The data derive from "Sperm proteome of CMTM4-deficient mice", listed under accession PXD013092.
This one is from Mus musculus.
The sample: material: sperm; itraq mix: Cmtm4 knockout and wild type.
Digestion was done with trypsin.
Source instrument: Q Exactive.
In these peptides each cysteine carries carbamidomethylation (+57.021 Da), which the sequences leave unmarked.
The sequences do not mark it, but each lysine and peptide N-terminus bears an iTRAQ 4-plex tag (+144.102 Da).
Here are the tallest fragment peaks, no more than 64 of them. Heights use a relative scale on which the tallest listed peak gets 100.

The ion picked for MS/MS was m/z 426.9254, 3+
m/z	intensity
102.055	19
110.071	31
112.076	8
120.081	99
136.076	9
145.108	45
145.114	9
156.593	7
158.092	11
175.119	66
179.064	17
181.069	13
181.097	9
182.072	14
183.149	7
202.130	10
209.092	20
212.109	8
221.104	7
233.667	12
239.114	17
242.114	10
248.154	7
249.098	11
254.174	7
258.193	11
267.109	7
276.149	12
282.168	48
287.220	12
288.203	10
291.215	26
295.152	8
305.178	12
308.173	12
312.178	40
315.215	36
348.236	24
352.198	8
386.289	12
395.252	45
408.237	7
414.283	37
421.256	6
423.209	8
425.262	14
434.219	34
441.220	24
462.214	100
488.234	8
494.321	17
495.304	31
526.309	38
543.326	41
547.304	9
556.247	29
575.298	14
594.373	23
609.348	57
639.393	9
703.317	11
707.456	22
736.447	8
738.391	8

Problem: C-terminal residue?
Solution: Arginine, i.e. R.

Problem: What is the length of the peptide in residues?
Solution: The peptide is 10 residues long.

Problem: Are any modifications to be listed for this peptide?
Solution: No, none.

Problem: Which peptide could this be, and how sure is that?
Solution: GLVEPITHIR
Probability: 0.99
Alternatives: -

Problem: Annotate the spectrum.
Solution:
* 175.119 = y1
* 145.108 = tag ion
* 543.326 = b4
* 526.309 = y4
* 414.283 = b3
* 315.215 = b2
* 110.071 = Imm-H
* 102.055 = Imm-E
* 425.262 = y3
* 386.289 = a3
* 287.220 = a2
* 158.092 = y1-NH3
* 202.130 = b1
* 288.203 = y2
* 639.393 = y5
* 736.447 = y6
* 352.198 = int. ITH
* 408.237 = y3-NH3